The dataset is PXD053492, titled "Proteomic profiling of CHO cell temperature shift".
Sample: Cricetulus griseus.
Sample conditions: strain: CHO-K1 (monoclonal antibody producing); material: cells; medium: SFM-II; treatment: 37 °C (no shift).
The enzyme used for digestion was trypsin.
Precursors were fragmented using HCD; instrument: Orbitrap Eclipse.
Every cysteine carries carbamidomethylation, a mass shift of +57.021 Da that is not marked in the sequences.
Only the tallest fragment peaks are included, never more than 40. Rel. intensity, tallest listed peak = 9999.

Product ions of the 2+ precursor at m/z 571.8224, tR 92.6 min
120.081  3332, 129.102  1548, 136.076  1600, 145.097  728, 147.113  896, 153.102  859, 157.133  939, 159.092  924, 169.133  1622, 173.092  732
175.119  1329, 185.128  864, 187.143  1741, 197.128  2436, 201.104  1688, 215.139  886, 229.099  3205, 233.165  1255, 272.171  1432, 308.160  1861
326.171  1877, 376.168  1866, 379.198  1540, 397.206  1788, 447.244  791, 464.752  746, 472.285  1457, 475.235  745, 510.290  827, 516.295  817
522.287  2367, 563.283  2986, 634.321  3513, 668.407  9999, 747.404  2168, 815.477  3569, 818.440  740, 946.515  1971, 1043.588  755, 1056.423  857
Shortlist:
#1 VPMFPVPISR	99%
Formula: C54H87N13O12S; Matched intensity: 52%
Fragment annotation: 175.119 y1, 472.285 y4, 668.407 y6, 815.477 y7, 946.515 y8, 522.287 y9^2, 197.128 b2, 475.235 b4, 464.752 y8-H2O^2, 169.133 a2, 447.244 a4, 201.104 internal-PM-CO, 229.099 internal-PM, 376.168 internal-PMF, 120.081 Imm-F